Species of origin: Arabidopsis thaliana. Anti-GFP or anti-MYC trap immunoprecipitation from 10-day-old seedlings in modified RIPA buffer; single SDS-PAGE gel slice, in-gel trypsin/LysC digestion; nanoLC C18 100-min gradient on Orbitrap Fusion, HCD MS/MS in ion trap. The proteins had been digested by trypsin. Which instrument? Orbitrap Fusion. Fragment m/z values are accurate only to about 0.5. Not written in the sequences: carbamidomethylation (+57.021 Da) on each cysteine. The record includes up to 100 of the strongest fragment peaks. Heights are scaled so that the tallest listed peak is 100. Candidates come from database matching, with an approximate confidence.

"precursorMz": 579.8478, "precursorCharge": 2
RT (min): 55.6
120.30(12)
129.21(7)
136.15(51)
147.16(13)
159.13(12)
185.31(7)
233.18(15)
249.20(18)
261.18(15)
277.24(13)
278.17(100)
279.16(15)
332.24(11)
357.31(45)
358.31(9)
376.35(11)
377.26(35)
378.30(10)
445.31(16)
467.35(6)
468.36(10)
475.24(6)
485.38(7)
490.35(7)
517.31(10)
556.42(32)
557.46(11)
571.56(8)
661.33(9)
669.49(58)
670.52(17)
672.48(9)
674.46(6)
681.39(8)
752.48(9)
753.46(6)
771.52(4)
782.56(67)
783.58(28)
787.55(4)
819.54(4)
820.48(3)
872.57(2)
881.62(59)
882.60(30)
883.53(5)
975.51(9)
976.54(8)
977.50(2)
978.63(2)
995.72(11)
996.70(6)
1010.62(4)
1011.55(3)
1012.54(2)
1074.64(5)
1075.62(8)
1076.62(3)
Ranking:
  YNVLLAQPLK (very high, 99%)
Mods: none
Chemical formula: C55H91N13O14
Matched intensity: 65%
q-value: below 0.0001
Neutral mass: 1157.681 Da
Order not fixed by the main ion series: P8-L9
Peaks accounted for: 129.21 y1-H2O; 147.16 y1; 261.18 b2-NH3; 278.17 b2; 357.31 y3; 358.31 y3 isotope; 377.26 b3; 378.30 b3 isotope; 467.35 y4-H2O; 468.36 y4-NH3; 485.38 y4; 490.35 b4; 556.42 y5; 557.46 y5 isotope; 669.49 y6; 670.52 y6 isotope; 674.46 b6; 782.56 y7; 783.58 y7 isotope; 881.62 y8; 882.60 y8 isotope; 995.72 y9; 996.70 y9 isotope